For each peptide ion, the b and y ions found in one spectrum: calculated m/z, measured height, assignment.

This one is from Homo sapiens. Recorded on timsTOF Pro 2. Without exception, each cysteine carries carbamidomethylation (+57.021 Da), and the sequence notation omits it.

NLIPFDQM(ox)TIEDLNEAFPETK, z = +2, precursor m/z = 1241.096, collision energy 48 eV
228.1343 56 b2
341.2183 68 b3
438.2711 41 b4
474.2558 100 y4
621.3243 21 y5
692.3614 40 y6
821.4039 35 y7
828.4250 32 b7
975.4604 35 b8
1163.5579 35 y10
1189.5922 36 b10
1318.6348 84 b11
1506.7322 36 y13
1546.7457 16 b13
1660.7887 43 b14

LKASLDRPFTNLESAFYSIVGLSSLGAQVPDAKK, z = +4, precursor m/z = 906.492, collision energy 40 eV
242.1863 66 b2
313.2234 13 b3
400.2554 14 b4
457.2587 35 y9++
513.3395 47 b5
514.7980 31 b9++
557.3168 29 y11++
558.3246 94 y5
565.3218 14 b10++
600.8328 35 y12++
622.3433 77 b11++
657.3748 13 y13++
657.3930 27 y6
678.8853 48 b12++
685.8856 70 y14++
735.4197 100 y15++
743.4066 13 b13++
785.4516 27 y7
786.9227 13 b14++
822.4412 86 b15++
895.9754 32 b16++
913.5101 62 y9
917.0095 35 y18++
977.5071 79 b17++
990.5436 30 y19++
1021.0231 88 b18++
1026.0623 43 y20++
1026.5942 42 y10
1028.5887 13 b9
1077.5652 30 b19++
1113.6262 48 y11
1134.0995 52 y22++
1155.6101 30 b21++
1190.6416 32 y23++
1200.6583 29 y12
1212.1521 44 b22++
1247.6631 36 y24++
1299.1841 30 b24++
1355.7262 16 b25++
1370.7638 60 y14
1469.8323 43 y15

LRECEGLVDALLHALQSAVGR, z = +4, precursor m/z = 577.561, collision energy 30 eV
331.2088 20 y3
402.2459 34 y4
469.7620 75 y9++
489.2780 75 y5
559.2657 20 b4
572.2768 71 b10++
582.8460 87 y11++
617.3365 85 y6
618.3646 100 y12++
675.8781 95 y13++
688.3083 20 b5
725.4122 71 y14++
730.4206 38 y7
745.3298 21 b6
801.4577 85 y8
858.4138 20 b7
938.5167 34 y9
957.4822 36 b8
1051.6007 59 y10
1164.6848 64 y11

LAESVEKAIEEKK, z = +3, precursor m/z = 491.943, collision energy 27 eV
404.2504 13 y3
471.2687 52 b9++
487.7795 29 y8++
533.2930 27 y4
537.3137 55 y9++
580.8297 26 y10++
645.3510 100 y11++
646.3770 42 y5
680.8696 12 y12++
717.4141 12 y6
757.4091 38 b7
845.5091 24 y7

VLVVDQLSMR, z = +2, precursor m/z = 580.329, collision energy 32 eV
213.1598 36 b2
306.1594 26 y2
312.2282 16 b3
393.1915 24 y3
506.2755 20 y4
526.3235 5 b5
634.3341 26 y5
654.3821 27 b6
749.3610 36 y6
767.4662 5 b7
848.4294 100 y7
854.4982 21 b8
947.4979 39 y8
1060.5819 7 y9

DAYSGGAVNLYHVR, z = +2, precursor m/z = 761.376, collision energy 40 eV
274.1874 30 y2
350.1347 17 b3
411.2463 100 y3
437.1667 64 b4
551.2096 24 b6
574.3096 60 y4
622.2467 48 b7
687.3937 61 y5
721.3151 42 b8
801.4366 81 y6
835.3581 12 b9
900.5050 76 y7
971.5421 14 y8
1028.5636 30 y9
1085.5851 76 y10
1172.6171 62 y11

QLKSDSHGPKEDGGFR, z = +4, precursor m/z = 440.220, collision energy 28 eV
322.1874 100 y2
379.2088 45 y3
436.2303 98 y4
453.2274 57 y8++
481.7382 61 y9++
551.2573 71 y5
593.7836 82 y11++
680.2998 51 y6
694.8131 57 y13++
905.4476 20 y8

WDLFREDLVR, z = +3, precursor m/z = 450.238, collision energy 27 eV
302.1135 65 b2
387.2714 67 y3
467.7589 91 y7++
502.2984 15 y4
524.3009 58 y8++
581.8144 100 y9++
631.3409 71 y5
847.4097 35 b6

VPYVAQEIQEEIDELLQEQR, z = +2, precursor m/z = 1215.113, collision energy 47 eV
303.1775 100 y2
360.1918 35 b3
432.2201 28 y3
459.2602 15 b4
560.2787 66 y4
787.3985 35 b7
900.4825 30 b8
1030.5164 15 y8
1401.6857 15 y11
1643.7799 14 b14

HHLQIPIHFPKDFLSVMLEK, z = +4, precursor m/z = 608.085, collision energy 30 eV
275.1251 58 b2
315.1795 82 b5++
363.7059 65 b6++
388.2092 42 b3
420.2480 43 b7++
516.2678 37 b4
520.2800 62 y4
562.3116 72 b9++
619.3484 17 y5
629.3518 34 b5
706.3804 60 y6
727.3916 100 y12++
732.3989 88 b12++
839.4886 69 b7
852.4631 15 y14++
900.9895 37 y15++
966.5328 15 y8
1077.5876 35 b18++
1081.5598 55 y9
1209.6548 15 y10
1306.7075 15 y11

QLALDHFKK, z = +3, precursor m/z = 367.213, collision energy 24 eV
394.2267 100 y6++
422.2762 39 y3
559.3351 61 y4
674.3621 74 y5
858.4832 82 y7

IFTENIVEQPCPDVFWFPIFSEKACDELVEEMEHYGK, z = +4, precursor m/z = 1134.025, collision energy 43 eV
261.1598 43 b2
491.2500 67 b4
561.2502 100 y9++
605.2930 67 b5
718.3770 16 b6
764.3396 72 y6
817.4454 57 b7
983.9297 69 y16++
1074.5466 64 b9
1100.9799 20 y18++
1171.5994 71 b10
1206.0483 46 y20++
1279.5825 66 y21++
1331.6300 16 b11
1372.6222 71 y22++
1446.1564 89 y23++
1601.7305 38 y26++